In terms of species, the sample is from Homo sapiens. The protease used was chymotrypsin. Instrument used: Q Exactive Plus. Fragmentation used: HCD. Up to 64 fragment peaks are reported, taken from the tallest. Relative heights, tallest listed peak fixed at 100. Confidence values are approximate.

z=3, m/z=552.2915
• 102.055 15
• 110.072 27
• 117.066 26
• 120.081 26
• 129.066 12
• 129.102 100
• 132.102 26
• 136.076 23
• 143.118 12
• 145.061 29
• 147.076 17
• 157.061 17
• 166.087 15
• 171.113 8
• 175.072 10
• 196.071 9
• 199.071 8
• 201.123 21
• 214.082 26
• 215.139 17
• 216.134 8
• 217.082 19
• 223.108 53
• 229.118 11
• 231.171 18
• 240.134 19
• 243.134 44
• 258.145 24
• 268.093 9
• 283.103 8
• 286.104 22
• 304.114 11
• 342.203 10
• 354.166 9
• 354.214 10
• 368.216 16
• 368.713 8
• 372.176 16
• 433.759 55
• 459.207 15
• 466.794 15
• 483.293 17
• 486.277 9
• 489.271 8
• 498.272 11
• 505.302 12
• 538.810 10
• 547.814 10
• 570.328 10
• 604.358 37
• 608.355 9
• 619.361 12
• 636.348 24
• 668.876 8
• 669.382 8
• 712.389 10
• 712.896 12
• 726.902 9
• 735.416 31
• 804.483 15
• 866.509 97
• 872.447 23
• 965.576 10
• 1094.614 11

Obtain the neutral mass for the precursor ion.
The m/z less the proton mass (1.00728), all multiplied by 3, is 1653.853 Da.

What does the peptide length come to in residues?
16 residues.

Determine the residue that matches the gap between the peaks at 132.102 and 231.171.
The spacing comes out at 99.069. That corresponds to valine (V), residue mass 99.068.

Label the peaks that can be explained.
- y1 +L, 132.102
- y2 +V, 231.171
- y5 +TTH, 570.328
- y8 +PAK, 866.509
- y8 2+, 433.759
- y9 +V, 965.576
- y9 2+, 483.293
- y10 +E, 1094.614
- y10 2+, 547.814
- y11 2+ +I, 604.358
- y12 2+ +E, 668.876
- y13 2+ +S, 712.389
- b2 +GS, 145.061
- y10-H2O 2+, 538.810
- b3-H2O, 214.082
- a2, 117.066
- internal-SSE-H2O, 286.104
- internal-SSE, 304.114
- internal-IEV, 342.203
- internal-EIE-H2O, 354.166
- internal-EIE, 372.176
- internal-SEIE, 459.207
- internal-PAKTTH, 636.348
- imm E, 102.055
- imm H, 110.072
- y12 2+ isotope, 669.382
- y13 2+ isotope, 712.896

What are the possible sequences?
GSSSEIEVPAKTTHVL [high]

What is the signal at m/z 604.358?
Peak at m/z 604.358, assigned y11 2+: the last 11 residues (IEVPAKTTHVL), charge 2+.

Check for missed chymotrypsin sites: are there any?
Missed sites: 0.

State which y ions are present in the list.
y1, y2, y5, y8, y9, y10, y11, y12 and y13.

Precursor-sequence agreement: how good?
The expected m/z is 552.2931, making the error -2.8 ppm.